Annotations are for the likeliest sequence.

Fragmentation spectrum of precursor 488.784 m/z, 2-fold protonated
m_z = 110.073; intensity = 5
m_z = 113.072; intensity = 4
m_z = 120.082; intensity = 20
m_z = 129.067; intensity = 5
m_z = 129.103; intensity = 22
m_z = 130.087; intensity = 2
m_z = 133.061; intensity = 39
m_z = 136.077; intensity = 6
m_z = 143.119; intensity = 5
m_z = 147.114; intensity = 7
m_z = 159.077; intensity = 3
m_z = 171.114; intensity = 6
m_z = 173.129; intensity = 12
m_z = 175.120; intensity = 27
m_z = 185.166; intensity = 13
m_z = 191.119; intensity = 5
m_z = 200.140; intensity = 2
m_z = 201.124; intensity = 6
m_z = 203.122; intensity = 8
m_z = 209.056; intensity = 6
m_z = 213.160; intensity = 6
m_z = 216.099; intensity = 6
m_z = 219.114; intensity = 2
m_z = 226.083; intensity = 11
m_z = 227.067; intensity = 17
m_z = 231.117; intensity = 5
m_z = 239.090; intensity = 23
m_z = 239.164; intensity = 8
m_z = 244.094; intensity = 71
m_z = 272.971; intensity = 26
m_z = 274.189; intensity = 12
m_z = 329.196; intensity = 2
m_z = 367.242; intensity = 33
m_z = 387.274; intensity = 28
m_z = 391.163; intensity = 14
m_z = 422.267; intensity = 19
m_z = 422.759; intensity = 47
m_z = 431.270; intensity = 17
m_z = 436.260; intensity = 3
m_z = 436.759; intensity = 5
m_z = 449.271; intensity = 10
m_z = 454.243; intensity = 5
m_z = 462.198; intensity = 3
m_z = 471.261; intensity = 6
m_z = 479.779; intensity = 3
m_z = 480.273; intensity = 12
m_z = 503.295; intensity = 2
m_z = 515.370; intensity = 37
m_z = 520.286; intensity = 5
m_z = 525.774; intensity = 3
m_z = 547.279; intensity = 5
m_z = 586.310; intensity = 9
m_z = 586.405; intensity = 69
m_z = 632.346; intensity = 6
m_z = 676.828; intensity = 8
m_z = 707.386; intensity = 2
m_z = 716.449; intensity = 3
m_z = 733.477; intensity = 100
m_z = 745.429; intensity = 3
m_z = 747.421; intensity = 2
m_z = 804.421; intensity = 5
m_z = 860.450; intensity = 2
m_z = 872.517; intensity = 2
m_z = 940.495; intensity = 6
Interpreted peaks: 175.120 [y1]; 274.189 [y2]; 387.274 [y3]; 515.370 [y4]; 586.405 [y5]; 733.477 [y6]; 367.242 [y6++]; 431.270 [y7++]; 244.094 [b2]; 391.163 [b3]; 462.198 [b4]; 716.449 [y6-NH3]; 422.759 [y7-NH3++]; 226.083 [b2-H2O]; 227.067 [b2-NH3]; 216.099 [a2]; 479.779 [parent-H2O++]; 480.273 [parent-NH3++]; 185.166 [int(LV-CO)]; 191.119 [int(FA-CO)]; 200.140 [int(AK)]; 213.160 [int(LV)]; 219.114 [int(FA)]; 120.082 [immonium F]
Peptide: DQFAKLVR [firm]
Molecular formula: C44H73N13O12; Theoretical neutral mass: 975.5502 Da; Matched intensity: 64%; Bonds covered: 7 of 7; Species: Homo sapiens; Stretches of unproven order: none

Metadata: Organism(s): Homo sapiens. The protease used was trypsin. Fragmented using HCD.